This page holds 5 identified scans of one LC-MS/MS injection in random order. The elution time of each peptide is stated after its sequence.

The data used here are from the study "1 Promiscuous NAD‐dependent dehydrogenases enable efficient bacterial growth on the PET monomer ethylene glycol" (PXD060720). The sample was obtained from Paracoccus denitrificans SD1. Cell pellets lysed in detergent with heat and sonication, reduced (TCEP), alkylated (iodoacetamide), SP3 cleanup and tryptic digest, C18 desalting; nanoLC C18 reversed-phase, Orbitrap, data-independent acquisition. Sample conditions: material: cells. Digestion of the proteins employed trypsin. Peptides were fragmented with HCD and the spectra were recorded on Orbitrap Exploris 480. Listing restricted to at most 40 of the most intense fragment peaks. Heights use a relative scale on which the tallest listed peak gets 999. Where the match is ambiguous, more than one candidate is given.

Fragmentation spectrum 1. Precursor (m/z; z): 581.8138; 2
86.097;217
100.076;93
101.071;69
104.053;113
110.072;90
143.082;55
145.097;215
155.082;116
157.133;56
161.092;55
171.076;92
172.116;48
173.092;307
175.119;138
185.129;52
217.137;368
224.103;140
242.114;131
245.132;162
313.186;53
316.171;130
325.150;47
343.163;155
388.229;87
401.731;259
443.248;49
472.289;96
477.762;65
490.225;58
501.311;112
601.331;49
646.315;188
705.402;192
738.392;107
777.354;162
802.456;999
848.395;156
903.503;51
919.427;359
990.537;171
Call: ATSTPGFIVNR
Conf.: near certain
Alternatives: -
Peak identities:
immonium L/I: 86.097
a2: 145.097
b2-H2O: 155.082
b2: 173.092
y1: 175.119
b3-H2O: 242.114
b4-H2O: 343.163
y3: 388.229
y7++: 401.731
y8-H2O++: 443.248
y4: 501.311
y6: 705.402
y7: 802.456
y8: 903.503
y9: 990.537
Further peaks fit a co-eluting peptide: MLAAMGVGEER (2+, m/z 582.28): b2 245.132, y4 490.225, y6 646.315, y7 777.354, y8 848.395, y9 919.427
RT (min): 39.2

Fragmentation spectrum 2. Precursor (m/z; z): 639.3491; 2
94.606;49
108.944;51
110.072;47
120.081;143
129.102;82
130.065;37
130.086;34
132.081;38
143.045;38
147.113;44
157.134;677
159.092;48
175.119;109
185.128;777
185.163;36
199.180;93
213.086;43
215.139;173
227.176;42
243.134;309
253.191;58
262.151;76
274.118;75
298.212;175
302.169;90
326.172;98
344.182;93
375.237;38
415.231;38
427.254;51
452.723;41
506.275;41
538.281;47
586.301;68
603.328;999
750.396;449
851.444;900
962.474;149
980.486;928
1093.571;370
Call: ALIETFPMLSR
Conf.: near certain
Alternatives: -
Peak identities:
immonium F: 120.081
a2: 157.134
y1: 175.119
b2: 185.128
int LI-CO: 199.180
int IE-CO: 215.139
int LI: 227.176
int IE: 243.134
y2: 262.151
b3: 298.212
y5++: 302.169
int IET-H2O: 326.172
int IET: 344.182
y3: 375.237
b4: 427.254
y4: 506.275
y9-H2O++: 538.281
y5-NH3: 586.301
y5: 603.328
y6: 750.396
y7: 851.444
y8-H2O: 962.474
y8: 980.486
y9: 1093.571
RT (min): 81.4

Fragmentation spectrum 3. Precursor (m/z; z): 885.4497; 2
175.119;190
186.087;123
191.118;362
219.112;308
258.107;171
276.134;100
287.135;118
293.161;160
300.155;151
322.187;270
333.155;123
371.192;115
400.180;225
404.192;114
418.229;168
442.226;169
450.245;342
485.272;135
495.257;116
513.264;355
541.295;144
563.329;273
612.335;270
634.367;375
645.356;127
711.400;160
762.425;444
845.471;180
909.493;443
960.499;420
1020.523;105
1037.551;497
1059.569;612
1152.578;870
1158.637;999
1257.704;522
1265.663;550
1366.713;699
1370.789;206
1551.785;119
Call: AFGQTLDQFQALQFR
Conf.: near certain
Alternatives: -
Peak identities:
y1: 175.119
int GQ: 186.087
a2: 191.118
b2: 219.112
b3: 276.134
int GQT: 287.135
y2: 322.187
int FGQ: 333.155
b4: 404.192
y3: 450.245
y4: 563.329
y5: 634.367
y6: 762.425
y7: 909.493
y8-NH3: 1020.523
y8: 1037.551
y9: 1152.578
y10: 1265.663
y11: 1366.713
y13: 1551.785
Further peaks fit a co-eluting peptide: AAAGELVVVDSLNIAEAK (2+, m/z 885.49): b5 400.180, y4 418.229, b6 513.264, b7 612.335, y6 645.356, b8 711.400, y8 845.471, y9 960.499, y10 1059.569, y11 1158.637, y12 1257.704, y13 1370.789
RT (min): 84.7

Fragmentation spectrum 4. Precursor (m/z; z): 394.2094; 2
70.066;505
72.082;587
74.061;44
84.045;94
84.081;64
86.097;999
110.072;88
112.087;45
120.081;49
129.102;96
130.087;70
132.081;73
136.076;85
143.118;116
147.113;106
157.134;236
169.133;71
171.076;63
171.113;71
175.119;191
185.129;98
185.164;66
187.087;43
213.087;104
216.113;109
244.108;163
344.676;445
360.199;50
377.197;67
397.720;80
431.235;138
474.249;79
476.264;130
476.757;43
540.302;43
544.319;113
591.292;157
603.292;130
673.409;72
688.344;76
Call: VPDVMAR
Conf.: near certain
Alternatives: -
Peak identities:
immonium P: 70.066
immonium V: 72.082
immonium R-NH3: 112.087
a2: 169.133
y1: 175.119
y6++: 344.676
y3: 377.197
y4: 476.264
y5: 591.292
y6: 688.344
RT (min): 24.7

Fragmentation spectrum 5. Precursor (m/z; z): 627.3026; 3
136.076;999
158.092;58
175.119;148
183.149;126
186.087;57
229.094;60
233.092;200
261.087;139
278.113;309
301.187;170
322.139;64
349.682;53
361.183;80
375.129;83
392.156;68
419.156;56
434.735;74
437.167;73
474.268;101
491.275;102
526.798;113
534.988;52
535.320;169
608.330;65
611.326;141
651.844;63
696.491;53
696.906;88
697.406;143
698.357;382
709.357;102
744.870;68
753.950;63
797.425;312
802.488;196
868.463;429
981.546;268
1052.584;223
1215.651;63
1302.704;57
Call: YNNADSYALAVSHLADR
Conf.: near certain
Alternatives: -
Peak identities:
immonium Y: 136.076
y1-NH3: 158.092
y1: 175.119
int NA: 186.087
int NN: 229.094
b2-NH3: 261.087
b2: 278.113
int SYA: 322.139
y6++: 349.682
y3: 361.183
b3-NH3: 375.129
b3: 392.156
y8++: 434.735
int ADSY: 437.167
y4: 474.268
y9++: 491.275
y10++: 526.798
y11++: 608.330
y5: 611.326
y12++: 651.844
y6: 698.357
y13++: 709.357
y14++: 744.870
y7: 797.425
y8: 868.463
y9: 981.546
y10: 1052.584
y11: 1215.651
RT (min): 61.3